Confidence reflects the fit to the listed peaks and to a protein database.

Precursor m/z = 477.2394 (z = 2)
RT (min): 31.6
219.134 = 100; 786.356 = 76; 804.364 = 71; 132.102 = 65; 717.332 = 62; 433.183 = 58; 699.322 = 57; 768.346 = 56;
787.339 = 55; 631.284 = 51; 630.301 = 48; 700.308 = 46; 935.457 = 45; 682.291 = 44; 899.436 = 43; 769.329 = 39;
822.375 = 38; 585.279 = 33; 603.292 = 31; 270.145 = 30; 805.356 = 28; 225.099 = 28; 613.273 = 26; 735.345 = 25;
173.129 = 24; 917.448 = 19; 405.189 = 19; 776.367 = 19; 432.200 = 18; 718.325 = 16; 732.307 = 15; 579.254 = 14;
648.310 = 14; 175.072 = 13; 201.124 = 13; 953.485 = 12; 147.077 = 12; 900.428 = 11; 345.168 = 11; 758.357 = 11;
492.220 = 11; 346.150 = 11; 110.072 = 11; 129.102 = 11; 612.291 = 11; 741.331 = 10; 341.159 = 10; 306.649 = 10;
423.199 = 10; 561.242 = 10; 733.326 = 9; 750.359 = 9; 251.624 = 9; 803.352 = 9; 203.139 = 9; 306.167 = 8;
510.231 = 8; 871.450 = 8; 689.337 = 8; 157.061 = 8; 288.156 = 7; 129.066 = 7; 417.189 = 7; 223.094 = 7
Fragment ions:
- 132.102: y1
- 219.134: y2
- 306.167: y3
- 648.310: b6
- 735.345: b7
- 822.375: b8
- 201.124: y2-H2O
- 288.156: y3-H2O
- 345.168: b3-H2O
- 346.150: b3-NH3
- 432.200: b4-H2O
- 433.183: b4-NH3
- 630.301: b6-H2O
- 631.284: b6-NH3
- 717.332: b7-H2O
- 804.364: b8-H2O
- 805.356: b8-NH3
- 147.077: internal SS-CO
- 157.061: internal SS-H2O
- 175.072: internal SS
- 225.099: internal HS
- 423.199: internal HSPT
- 110.072: immonium H
Proposed peptide: QPHSPTSSL
Assignment confidence: high, 90%
Other candidates: none in contention
Modifications: none
Formula: C40H64N12O15
Error: +3.0 ppm
Taxon: Homo sapiens
Observed mass: 952.464 Da
Order not fixed by the main ion series: Q1-T6

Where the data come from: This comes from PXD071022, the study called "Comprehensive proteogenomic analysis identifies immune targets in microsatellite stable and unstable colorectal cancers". The sample is from Homo sapiens. Sample conditions: material: primary tumor tissue (colon); clinical group: gastrointestinal stromal tumor; extract: HLA class I peptides (W6/32 immunoprecipitation). Enzyme: none (no digestion step). Spectrometer: Orbitrap Ascend.